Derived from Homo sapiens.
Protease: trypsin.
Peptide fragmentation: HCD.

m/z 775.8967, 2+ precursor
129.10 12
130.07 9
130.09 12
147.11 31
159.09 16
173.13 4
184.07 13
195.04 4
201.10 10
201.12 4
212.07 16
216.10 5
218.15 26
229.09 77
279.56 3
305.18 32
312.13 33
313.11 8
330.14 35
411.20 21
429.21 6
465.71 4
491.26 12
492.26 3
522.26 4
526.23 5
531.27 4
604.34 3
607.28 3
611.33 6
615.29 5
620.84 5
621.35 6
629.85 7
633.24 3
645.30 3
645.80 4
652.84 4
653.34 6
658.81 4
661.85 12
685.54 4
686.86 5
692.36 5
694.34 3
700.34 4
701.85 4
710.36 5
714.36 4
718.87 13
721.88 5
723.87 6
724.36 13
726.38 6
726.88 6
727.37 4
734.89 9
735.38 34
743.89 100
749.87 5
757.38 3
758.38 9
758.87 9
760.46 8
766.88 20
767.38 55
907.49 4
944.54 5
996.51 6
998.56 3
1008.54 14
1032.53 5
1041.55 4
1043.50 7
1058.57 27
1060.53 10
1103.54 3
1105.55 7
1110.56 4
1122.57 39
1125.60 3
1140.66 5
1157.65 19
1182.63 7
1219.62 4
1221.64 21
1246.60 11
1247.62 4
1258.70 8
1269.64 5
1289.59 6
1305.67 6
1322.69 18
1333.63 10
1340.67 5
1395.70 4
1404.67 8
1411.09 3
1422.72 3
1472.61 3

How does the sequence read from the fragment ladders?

The neutral mass of the precursor (m/z 775.8967, 2+) is 1549.779 Da.

The y-ion series, read from the C-terminus, with a start of 19.018 (water plus a proton):
y1 147.11: +128.09 = K
y2 218.15: +71.04 = A
y3 305.18: +87.03 = S
y4 491.26: +186.08 = W
y5 604.34: +113.08 = L/I
y6 760.46: +156.12 = R
y7 907.49: +147.03 = M(+15.99)
y8 1008.54: +101.05 = T
y9 1122.57: +114.03 = N
y10 1221.64: +99.07 = V
y11 1322.69: +101.05 = T
MH+ minus the last y ion: 228.10 = a gap (could be D + L/I, or E + V, or M + P, or N + N, in either order)

Take a proton (1.007) as the start and read the b series from the N-terminus:
b2 229.09: +228.08 = a gap (could be M + P, or N + N, in either order)
b3 330.14: +101.05 = T
b4 429.21: +99.07 = V
b 1060.53: +631.32 = a gap, not read here
b 1246.60: +186.07 = W
b 1333.63: +87.03 = S
b 1404.67: +71.04 = A
Subtracting water and the last b ion from MH+: 128.11 = K

Result: <gap 228.08>TVNTM[+15.9949]RLWSAK, incomplete where a mass is shown. Read L as L or I.

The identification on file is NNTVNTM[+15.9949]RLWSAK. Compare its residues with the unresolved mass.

NN accounts for the 228.08 gap (calc. 228.086).
Total: 1549.767 Da calculated, 1549.779 Da from the precursor.

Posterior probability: 90%
Annotation:
| m/z | ion |
|---|---|
| 743.89 | parent-CH4SO²⁺ |
| 229.09 | b2 |
| 767.38 | parent-NH3²⁺ |
| 1122.57 | y9 |
| 330.14 | b3 |
| 312.13 | b3-H2O |
| 305.18 | y3 |
| 147.11 | y1 |
| 1058.57 | y9-CH4SO |
| 218.15 | y2 |
| 1221.64 | y10 |
| 411.20 | b4-H2O |
| 766.88 | parent-H2O²⁺ |
| 1157.65 | y10-CH4SO |
| 1322.69 | y11 |
| 212.07 | b2-NH3 |
| 159.09 | imm(W) |
| 1008.54 | y8 |
| 718.87 | y12²⁺ |
| 661.85 | y11²⁺ |
| 130.09 | y1-NH3 |
| 129.10 | y1-H2O |
| 491.26 | y4 |
| 1246.60 | b10 |
| 201.10 | a2 |
| 1060.53 | b9 |
| 1333.63 | b11 |
| 760.46 | y6 |
| 313.11 | b3-NH3 |
| 1404.67 | b12 |
| 1105.55 | y9-NH3 |
| 1043.50 | b9-NH3 |
| 629.85 | y11-CH4SO²⁺ |
| 611.33 | y10²⁺ |
| 429.21 | b4 |
| 653.34 | y11-NH3²⁺ |
| 1305.67 | y11-NH3 |
| 710.36 | y12-NH3²⁺ |
| 615.29 | b10-NH3²⁺ |
| 216.10 | internal NT |
| 1340.67 | b12-CH4SO |
| 526.23 | b5-NH3 |
| 522.26 | b9-NH3²⁺ |
| 465.71 | b8-NH3²⁺ |
| 201.12 | y2-NH3 |
| 652.84 | y11-H2O²⁺ |
| 658.81 | b11-NH3²⁺ |
| 907.49 | y7 |
| 604.34 | y5 |